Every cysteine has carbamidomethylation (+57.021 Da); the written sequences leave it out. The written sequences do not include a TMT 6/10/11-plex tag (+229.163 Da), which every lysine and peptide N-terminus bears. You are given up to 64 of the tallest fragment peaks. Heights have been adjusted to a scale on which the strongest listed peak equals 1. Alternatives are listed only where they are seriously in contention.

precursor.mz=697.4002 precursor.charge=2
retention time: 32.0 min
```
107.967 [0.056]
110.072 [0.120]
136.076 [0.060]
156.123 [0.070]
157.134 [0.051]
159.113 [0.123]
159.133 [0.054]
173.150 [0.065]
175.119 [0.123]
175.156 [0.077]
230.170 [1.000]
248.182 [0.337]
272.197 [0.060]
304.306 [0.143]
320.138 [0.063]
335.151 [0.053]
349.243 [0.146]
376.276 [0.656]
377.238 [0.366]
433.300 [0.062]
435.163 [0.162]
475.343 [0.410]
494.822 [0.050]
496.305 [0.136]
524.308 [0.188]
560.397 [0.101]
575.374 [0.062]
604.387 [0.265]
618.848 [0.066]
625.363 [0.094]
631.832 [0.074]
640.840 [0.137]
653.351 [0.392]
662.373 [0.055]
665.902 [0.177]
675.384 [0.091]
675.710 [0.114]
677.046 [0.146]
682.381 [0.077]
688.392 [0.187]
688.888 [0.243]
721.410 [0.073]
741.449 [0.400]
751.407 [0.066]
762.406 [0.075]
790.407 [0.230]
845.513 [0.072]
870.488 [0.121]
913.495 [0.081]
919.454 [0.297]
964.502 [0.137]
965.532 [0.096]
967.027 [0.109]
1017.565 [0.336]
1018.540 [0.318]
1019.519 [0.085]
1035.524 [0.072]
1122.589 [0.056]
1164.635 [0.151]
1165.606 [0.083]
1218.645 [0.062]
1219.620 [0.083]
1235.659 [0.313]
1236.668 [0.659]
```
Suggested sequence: FFEHEVK [firm, 99%]
Precursor error: +3.7 ppm
Bond coverage: 6 of 6
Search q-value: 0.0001
Protein: ATPase H+ transporting V0 subunit D1 (Atp6v0d1, F7FFW7)
Protein positions: 356-362
Protein's organism: Rattus norvegicus
Annotation: {"y1 +K": 376.276, "y2 +V": 475.343, "y3 +E": 604.387, "y4 +H": 741.449, "y5 +E": 870.488, "y6 +F": 1017.565, "b1 +F": 377.238, "b2 +F": 524.308, "b3 +E": 653.351, "b4 +H": 790.407, "b5 +E": 919.454, "a1": 349.243, "a2": 496.305, "a3": 625.363, "parent-H2O++": 688.392, "parent-NH3++": 688.888, "imm H": 110.072, "intact tag": 230.170}

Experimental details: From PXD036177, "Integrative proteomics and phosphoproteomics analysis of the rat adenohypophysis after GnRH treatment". The sample was sourced from Rattus norvegicus. Sample conditions: material: adenohypophysis; multiplexed conditions: negative control and GnRH (gonadorelin) treated. Protease used: trypsin. Precursors were fragmented using HCD; instrument: Q Exactive HF.